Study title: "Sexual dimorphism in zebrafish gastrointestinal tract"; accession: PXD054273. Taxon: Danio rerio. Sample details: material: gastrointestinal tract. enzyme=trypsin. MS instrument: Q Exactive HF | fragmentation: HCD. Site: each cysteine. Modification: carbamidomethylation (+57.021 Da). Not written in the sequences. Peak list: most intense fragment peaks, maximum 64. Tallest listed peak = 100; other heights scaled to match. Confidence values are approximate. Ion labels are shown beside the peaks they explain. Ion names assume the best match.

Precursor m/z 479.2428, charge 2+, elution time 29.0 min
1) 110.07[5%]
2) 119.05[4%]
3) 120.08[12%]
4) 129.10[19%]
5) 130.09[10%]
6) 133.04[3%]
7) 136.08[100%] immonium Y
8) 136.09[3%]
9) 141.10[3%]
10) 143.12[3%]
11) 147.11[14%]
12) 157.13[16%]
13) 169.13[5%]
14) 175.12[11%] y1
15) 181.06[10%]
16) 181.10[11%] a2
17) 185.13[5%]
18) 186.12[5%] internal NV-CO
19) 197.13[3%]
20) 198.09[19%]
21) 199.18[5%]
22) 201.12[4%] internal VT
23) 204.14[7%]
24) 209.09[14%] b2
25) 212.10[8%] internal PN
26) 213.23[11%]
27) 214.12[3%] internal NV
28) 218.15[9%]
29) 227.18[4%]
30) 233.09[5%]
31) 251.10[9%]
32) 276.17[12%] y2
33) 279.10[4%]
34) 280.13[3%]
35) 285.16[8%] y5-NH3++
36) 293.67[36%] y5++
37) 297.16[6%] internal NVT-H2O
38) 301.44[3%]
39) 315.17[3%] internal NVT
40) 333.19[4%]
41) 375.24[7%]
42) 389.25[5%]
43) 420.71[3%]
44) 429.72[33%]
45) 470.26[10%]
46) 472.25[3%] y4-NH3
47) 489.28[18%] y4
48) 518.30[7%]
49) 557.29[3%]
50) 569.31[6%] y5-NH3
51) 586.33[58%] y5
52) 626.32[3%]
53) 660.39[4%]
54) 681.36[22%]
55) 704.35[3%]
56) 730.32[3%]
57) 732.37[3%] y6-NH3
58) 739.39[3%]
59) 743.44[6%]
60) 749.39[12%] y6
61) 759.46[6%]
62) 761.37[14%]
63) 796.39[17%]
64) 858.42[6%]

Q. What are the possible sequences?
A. [Gln->pyro-Glu]-QPYPNVTR
Match confidence: secure
Close rivals: none found

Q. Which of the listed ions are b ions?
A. b2.

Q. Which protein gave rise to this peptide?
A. Elongation factor 1-gamma (eef1g, Q6PE25), residues 182 to 189.

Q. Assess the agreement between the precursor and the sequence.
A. Expected m/z 479.2431; deviation -0.6 ppm.

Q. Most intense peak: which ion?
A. The ion observed at m/z 136.08 is immonium Y. It represents the immonium ion of tyrosine.